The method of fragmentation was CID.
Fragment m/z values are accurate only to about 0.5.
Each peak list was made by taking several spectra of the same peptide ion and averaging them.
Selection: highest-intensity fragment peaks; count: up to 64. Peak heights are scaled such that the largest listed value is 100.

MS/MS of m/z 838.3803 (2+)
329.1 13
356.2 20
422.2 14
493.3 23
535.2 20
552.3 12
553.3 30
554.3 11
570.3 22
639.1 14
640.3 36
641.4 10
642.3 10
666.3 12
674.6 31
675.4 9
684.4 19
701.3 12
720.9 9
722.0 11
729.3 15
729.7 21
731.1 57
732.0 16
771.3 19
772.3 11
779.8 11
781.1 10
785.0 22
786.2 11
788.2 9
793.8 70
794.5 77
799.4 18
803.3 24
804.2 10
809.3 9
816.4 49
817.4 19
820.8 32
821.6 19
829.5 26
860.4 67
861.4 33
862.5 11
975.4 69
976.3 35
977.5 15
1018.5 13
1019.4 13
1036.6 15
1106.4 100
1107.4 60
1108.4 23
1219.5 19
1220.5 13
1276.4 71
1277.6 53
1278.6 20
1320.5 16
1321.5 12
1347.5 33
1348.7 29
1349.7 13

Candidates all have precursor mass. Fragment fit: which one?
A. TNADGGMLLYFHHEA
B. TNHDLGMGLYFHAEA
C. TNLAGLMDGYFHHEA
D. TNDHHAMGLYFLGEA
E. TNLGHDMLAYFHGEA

It is C, TNLAGLMDGYFHHEA.

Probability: 99%
Assigned peaks:
356.2 → y3
493.3 → y4
640.3 → y5
803.3 → y6
860.4 → y7
975.4 → y8
1106.4 → y9
1219.5 → y10
1276.4 → y11
1347.5 → y12
674.6 → y12(2+)
731.1 → y13(2+)
329.1 → b3
570.3 → b6
701.3 → b7
816.4 → b8
1036.6 → b10
1320.5 → b12
793.8 → b14(2+)
552.3 → b6-18
553.3 → b6-17
684.4 → b7-17
799.4 → b8-17
1018.5 → b10-18
829.5 → parent-18(2+)
554.3 → b6-17 iso1
641.4 → y5 iso1
804.2 → y6 iso1
817.4 → b8 iso1
861.4 → y7 iso1
976.3 → y8 iso1
1107.4 → y9 iso1
1220.5 → y10 iso1
1277.6 → y11 iso1
1321.5 → b12 iso1
1348.7 → y12 iso1